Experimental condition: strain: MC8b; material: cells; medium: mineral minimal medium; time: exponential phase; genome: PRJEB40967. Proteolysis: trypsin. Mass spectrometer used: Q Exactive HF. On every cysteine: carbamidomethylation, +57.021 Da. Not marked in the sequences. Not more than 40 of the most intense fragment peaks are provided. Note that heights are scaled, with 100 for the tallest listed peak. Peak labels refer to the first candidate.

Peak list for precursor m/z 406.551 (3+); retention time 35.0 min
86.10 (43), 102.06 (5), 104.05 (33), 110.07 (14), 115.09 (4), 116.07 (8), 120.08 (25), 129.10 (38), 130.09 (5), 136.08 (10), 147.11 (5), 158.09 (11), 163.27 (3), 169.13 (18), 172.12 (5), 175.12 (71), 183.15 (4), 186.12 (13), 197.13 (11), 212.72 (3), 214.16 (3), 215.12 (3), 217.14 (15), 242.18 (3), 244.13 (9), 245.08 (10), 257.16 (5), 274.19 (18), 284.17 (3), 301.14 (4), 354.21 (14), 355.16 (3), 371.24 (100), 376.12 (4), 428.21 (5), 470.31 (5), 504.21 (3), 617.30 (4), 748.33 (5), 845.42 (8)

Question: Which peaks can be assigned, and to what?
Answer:
175.12 y1 +R
274.19 y2 +V
371.24 y3 +P
186.12 y3(2+)
470.31 y4 +V
845.42 y7 +DEM
617.30 b5
748.33 b6 +M
158.09 y1-NH3
257.16 y2-NH3
354.21 y3-NH3
217.14 a2
169.13 internal VP-CO
197.13 internal VP
242.18 internal LK
244.13 internal KD
245.08 internal DE
376.12 internal DEM
504.21 internal KDEM
86.10 imm L/I
102.06 imm E
104.05 imm M

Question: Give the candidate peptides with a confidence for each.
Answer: MLKDEMVPVR - very strong

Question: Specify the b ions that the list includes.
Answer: b5 and b6.